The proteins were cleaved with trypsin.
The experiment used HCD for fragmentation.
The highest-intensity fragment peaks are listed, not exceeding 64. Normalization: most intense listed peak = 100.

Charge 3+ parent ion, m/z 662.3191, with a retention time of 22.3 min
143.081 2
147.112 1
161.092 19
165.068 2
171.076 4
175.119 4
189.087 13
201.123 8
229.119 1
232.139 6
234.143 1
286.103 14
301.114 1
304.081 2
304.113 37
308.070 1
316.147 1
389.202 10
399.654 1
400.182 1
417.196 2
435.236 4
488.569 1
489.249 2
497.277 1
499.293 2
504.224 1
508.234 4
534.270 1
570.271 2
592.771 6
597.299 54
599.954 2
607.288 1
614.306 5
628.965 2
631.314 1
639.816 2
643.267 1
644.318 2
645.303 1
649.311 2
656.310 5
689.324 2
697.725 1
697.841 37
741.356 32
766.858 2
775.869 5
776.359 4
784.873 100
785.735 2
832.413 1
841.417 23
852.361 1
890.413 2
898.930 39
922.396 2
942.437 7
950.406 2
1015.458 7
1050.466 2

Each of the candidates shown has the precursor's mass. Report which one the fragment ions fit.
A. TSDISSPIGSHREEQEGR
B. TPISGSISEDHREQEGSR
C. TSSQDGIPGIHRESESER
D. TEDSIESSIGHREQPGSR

A fits best. Looking at matched b and y ions, we get 15 for A, 2 for B, 4 for C and 2 for D.

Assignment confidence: 0.90
Peak labels: y1 175.119, y2 232.139, y4 489.249, y10^2+ 592.771, y11^2+ 649.311, y12^2+ 697.841, y13^2+ 741.356, y14^2+ 784.873, y15^2+ 841.417, y16^2+ 898.930, y17^2+ 942.437, b2 189.087, b3 304.113, b4 417.196, b5 504.224, y12-17^2+ 689.324, y14-18^2+ 775.869, y14-17^2+ 776.359, y15-18^2+ 832.413, y16-17^2+ 890.413, b2-18 171.076, b3-18 286.103, a2 161.092, a4 389.202, p-18^3+ 656.310, int. IS 201.123, int. DI 229.119